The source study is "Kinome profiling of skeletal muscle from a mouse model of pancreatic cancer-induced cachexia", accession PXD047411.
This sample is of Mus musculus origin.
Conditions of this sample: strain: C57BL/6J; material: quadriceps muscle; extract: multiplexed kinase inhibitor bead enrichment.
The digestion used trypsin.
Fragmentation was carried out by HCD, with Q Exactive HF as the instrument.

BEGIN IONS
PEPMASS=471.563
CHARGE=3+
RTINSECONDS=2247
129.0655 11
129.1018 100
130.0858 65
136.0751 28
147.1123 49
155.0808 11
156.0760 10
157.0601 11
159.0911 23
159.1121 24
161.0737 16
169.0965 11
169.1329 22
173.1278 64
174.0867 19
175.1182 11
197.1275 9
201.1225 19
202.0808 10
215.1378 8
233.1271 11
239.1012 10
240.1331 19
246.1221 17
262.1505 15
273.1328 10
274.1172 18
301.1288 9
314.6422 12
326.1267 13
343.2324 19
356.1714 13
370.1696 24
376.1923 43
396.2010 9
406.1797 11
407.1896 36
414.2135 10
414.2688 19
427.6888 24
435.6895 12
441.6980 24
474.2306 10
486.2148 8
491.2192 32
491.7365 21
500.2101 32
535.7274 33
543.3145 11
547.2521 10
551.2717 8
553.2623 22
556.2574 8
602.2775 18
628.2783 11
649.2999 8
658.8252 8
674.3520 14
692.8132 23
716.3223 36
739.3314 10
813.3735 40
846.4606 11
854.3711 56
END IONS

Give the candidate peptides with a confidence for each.
GMHYLHMEAPVK [99%]

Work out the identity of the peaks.
129.1018: y(1)-H2O
130.0858: y(1)-NH3
147.1123: y(1)
535.7274: b(9)^2+
500.2101: b(8)^2+
136.0751: imm. Y
370.1696: b(6)^2+
343.2324: y(3)
414.2688: y(4)
602.2775: b(5)
161.0737: a(2)
674.3520: y(6)
326.1267: b(3)
435.6895: b(7)^2+
543.3145: y(5)
739.3314: b(6)
414.2135: HYL internal
551.2717: HYLH internal
Likely co-fragmented peptide: NSVSLSWEKPEHDGGSR (4+), giving y(1) 175.1182, b(2) 202.0808, y(2) 262.1505, y(4) 376.1923, y(5) 491.2192, y(6) 628.2783, y(8) 854.3711